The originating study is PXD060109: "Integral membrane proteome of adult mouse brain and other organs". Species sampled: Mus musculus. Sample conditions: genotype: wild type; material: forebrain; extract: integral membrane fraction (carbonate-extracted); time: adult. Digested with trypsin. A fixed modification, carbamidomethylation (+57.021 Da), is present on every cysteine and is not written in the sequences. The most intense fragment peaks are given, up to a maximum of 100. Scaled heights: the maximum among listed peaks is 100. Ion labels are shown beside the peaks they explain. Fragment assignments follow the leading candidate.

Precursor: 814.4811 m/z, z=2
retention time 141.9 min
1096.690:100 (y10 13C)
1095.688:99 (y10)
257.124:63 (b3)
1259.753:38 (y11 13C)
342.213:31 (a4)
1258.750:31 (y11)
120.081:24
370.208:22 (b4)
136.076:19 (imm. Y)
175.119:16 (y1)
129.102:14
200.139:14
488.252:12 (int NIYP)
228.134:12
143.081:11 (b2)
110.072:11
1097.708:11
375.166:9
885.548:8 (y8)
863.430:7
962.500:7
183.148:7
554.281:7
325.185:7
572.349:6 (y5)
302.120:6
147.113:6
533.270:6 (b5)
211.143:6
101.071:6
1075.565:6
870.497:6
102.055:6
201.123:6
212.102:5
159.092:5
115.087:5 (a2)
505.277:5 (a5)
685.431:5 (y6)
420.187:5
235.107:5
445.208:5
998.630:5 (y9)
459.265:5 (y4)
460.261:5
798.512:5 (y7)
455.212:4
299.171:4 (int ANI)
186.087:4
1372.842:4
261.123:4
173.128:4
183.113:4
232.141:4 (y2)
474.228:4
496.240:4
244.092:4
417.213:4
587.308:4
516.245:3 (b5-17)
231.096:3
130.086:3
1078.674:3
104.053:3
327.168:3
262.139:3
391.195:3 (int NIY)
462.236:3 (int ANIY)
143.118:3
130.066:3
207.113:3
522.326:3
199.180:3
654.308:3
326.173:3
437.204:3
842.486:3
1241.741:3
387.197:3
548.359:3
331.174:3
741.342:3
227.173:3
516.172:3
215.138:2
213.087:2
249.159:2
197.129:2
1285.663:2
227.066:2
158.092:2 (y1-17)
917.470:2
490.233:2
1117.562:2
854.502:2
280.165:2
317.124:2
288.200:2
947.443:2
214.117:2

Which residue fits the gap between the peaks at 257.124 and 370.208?
The observed gap, 113.084, agrees with the residue mass of leucine or isoleucine (L/I), 113.084.

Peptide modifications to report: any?
Negative.

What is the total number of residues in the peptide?
It contains 15 residues.

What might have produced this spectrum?
AANIYPLSLLLNLGR
Confidence in the match: 99%

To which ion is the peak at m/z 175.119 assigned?
Identity of m/z 175.119: y1 - the last residue (R), charge 1+.